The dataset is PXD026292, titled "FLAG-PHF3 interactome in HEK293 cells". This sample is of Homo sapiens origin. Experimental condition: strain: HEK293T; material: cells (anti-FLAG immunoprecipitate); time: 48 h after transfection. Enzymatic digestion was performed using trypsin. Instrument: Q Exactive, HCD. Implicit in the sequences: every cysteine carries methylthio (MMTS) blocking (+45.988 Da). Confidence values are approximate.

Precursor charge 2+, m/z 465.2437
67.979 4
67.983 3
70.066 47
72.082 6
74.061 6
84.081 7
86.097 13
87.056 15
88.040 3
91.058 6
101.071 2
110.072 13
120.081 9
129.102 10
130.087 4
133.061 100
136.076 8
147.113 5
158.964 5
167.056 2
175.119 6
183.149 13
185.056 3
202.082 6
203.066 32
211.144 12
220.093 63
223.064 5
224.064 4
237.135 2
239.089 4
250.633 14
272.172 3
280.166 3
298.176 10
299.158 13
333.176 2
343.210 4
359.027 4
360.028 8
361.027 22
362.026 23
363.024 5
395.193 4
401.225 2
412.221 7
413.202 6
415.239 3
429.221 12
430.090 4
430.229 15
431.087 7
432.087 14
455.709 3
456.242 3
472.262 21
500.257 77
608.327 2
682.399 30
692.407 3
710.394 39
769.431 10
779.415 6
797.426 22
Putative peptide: RSNAAPLSN
Estimated confidence: 99%
Modified residues: none
Formula: C37H64N14O14
Share of listed intensity explained: 73%
Cleavages seen: 5 of 8
Organism: Homo sapiens
Observed mass: 928.473 Da
Cleavage: one end was not made by the enzyme
Residues whose order the peaks leave open: R1-A4
Ions assigned:
- 70.066: Imm-P
- 86.097: Imm-L/I
- 87.056: Imm-N
- 133.061: y1
- 183.149: int PL-CO
- 202.082: y2-H2O
- 203.066: y2-NH3
- 211.144: int PL
- 220.093: y2
- 250.633: b5^2+
- 280.166: int PLS-H2O
- 298.176: int PLS
- 299.158: b6^2+
- 333.176: y3
- 401.225: a4
- 412.221: y4-H2O
- 413.202: y4-NH3
- 429.221: b4
- 430.229: y4
- 456.242: parent-H2O^2+
- 472.262: a5
- 500.257: b5
- 682.399: a7
- 710.394: b7
- 769.431: a8
- 779.415: b8-H2O
- 797.426: b8